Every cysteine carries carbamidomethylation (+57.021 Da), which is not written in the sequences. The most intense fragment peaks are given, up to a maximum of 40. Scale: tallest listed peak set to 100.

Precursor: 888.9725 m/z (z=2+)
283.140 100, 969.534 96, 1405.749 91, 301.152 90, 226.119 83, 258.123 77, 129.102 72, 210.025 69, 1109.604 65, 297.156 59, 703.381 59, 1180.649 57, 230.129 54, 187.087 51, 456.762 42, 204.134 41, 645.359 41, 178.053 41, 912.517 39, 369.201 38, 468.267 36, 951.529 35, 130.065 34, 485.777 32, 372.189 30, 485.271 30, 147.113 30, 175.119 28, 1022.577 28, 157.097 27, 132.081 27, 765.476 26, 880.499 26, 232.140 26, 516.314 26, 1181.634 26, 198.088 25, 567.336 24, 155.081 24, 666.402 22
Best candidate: [Carbamyl]-LSGAPQASAADVVVVHGR
How sure: high, 99%
Theoretical neutral mass: 1775.9278 Da; Share of listed intensity explained: 56%; Backbone bonds with an ion: 15 of 17; Protein: 3-ketoacyl-CoA thiolase, peroxisomal (ACAA1, P09110); Position in protein: 27-44
Marked peaks: y1 at 175.119, y2 at 232.140, y3 at 369.201, y4 at 468.267, y5 at 567.336, y6 at 666.402, y7 at 765.476, y8 at 880.499, y9 at 951.529, y10 at 1022.577, y11 at 1109.604, y12 at 1180.649, y14 at 1405.749, y14++ at 703.381, b1 at 157.097, b3 at 301.152, b4 at 372.189, b2-H2O at 226.119, b3-H2O at 283.140, a1 at 129.102, APQ internal at 297.156

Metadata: This sample is of Homo sapiens origin. The sample: material: colon tissue; method: LC-MS/MS, Q Exactive HF. MS2 fragmentation method: HCD.